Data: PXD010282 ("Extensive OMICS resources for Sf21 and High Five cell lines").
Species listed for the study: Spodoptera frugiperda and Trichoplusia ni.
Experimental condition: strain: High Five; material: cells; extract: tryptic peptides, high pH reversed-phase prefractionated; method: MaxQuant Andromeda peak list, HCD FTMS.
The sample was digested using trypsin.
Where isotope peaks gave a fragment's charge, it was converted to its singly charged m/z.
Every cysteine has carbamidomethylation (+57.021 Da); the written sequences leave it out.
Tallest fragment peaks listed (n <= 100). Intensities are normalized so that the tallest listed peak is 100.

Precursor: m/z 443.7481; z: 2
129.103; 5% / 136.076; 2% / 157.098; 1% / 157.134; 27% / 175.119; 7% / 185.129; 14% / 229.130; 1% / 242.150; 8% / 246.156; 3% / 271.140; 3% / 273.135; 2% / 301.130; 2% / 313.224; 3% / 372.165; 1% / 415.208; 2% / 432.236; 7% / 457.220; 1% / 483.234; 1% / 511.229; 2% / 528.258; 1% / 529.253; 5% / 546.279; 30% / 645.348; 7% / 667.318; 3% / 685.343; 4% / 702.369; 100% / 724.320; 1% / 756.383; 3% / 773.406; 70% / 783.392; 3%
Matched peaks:
ion	m/z
y1+ +R	175.119
y2+ +A	246.156
y3+ +W	432.236
y4+ +N	546.279
y5+ +V	645.348
y6+ +G	702.369
y7+ +A	773.406
b2+ +LA	185.129
b3+ +G	242.150
y2-NH3+	229.130
y3-NH3+	415.208
y4-NH3+	529.253
y6-NH3+	685.343
y7-NH3+	756.383
a2+	157.134
GV-CO internal	129.103
GV internal	157.098
GVN internal	271.140
NW-CO internal	273.135
NW internal	301.130
NWA internal	372.165
GVNW internal	457.220
Likeliest peptide: LAGVNWAR (0.99)
Modified residues: none; Formula: C40H63N13O10; Monoisotopic mass: 885.4821 Da; Precursor error: -0.5 ppm; Measured neutral mass: 885.482 Da; Residues whose order the peaks leave open: none